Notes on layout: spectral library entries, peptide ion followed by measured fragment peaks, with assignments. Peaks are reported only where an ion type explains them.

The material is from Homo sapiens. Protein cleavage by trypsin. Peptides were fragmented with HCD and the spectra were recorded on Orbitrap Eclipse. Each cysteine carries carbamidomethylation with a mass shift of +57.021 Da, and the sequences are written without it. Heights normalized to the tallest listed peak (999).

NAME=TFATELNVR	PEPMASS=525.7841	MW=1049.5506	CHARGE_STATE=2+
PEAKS
> 221.129|999 [a2]
> 120.081|731 [F immonium]
> 802.445|654 [y7]
> 249.124|280 [b2]
> 731.407|275 [y6]
> 86.097|256 [L/I immonium]
> 501.315|191 [y4]
> 630.361|157 [y5]
> 175.119|156 [y1]
> 320.161|65 [b3]
> 84.045|51 [E-H2O immonium]
> 388.234|46 [y3]
Probability: 99%

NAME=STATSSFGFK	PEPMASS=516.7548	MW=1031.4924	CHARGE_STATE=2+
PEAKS
> 585.297|999 [y5]
> 120.081|715 [F immonium]
> 844.423|622 [y8]
> 773.388|605 [y7]
> 171.077|503 [b2-H2O]
> 129.102|472 [y1-H2O]
> 189.087|431 [b2]
> 672.337|430 [y6]
> 242.114|408 [b3-H2O]
> 161.092|401 [a2]
> 147.113|394 [y1]
> 351.203|302 [y3]
> 84.081|225 [K-NH3 immonium]
> 130.087|186 [y1-NH3]
Probability: 99%